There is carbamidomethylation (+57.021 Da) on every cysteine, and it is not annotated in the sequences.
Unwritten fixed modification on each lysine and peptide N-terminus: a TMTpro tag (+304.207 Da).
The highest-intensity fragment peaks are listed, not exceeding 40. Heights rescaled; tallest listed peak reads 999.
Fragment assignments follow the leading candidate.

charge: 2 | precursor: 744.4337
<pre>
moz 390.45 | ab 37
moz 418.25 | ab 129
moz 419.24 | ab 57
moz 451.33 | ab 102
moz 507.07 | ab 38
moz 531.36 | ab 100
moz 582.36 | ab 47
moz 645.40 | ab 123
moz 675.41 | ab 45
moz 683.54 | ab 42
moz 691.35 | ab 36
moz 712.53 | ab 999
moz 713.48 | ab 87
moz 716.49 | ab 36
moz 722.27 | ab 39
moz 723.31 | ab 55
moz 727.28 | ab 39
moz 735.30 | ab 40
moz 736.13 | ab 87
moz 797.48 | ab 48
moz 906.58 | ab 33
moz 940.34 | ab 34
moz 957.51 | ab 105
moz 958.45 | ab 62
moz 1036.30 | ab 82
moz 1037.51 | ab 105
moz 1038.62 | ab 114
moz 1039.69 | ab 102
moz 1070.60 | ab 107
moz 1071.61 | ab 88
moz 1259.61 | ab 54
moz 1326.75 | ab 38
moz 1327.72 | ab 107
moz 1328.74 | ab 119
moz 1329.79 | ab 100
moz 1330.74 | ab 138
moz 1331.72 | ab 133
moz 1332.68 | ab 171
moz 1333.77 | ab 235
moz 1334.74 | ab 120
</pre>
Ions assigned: 451.33 (y1), 582.36 (y2), 683.54 (y3), 797.48 (y4), 957.51 (y5), 1070.60 (y6), 418.25 (b1), 531.36 (b2), 691.35 (b3), 906.58 (b5), 1037.51 (b6), 958.45 (y5 isotope), 1071.61 (y6 isotope)
Sequence: LICNTMK - 99%
Modified residues: only the fixed ones; Formula: C52[13C]14H116N12[15N]4O17S2; Calculated monoisotopic mass: 1486.8497 Da; Mass error: +2.1 ppm; Taxon: Homo sapiens

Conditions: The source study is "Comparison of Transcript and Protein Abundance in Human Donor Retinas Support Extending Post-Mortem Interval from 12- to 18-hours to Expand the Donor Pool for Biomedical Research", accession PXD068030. In terms of species, the sample is from Homo sapiens. The study tested whether extending the post-mortem interval from 12 to 18 hours changes transcript and protein abundance in human donor retinas. Paired eyes from 7 donors were used: the right eye retina was preserved at 12 hours and the left eye at 18 hours. Proteins were measured by TMTpro 16-plex quantitative proteomics, with all samples in one multiplex split into high-pH fractions. Retina punches were lysed in SDS/TEAB by bead beating and sonication, then S-Trap trypsin digested and TMTpro 16-plex labelled. The mixture was split into 20 online high-pH fractions, then run on low-pH 140-min RP LC on an Orbitrap Eclipse with SPS-MS3. Experimental condition: material: retina (macular punch inferior to fovea); mixed in multiplex: post-mortem interval 12 h and 18 h, 7 donors; fraction: high pH fraction 34% acetonitrile. The protein sample was treated with trypsin for digestion. Instrument = Orbitrap Eclipse; fragmentation = CID. Fragment masses are of low resolution, good to about 0.5 m/z.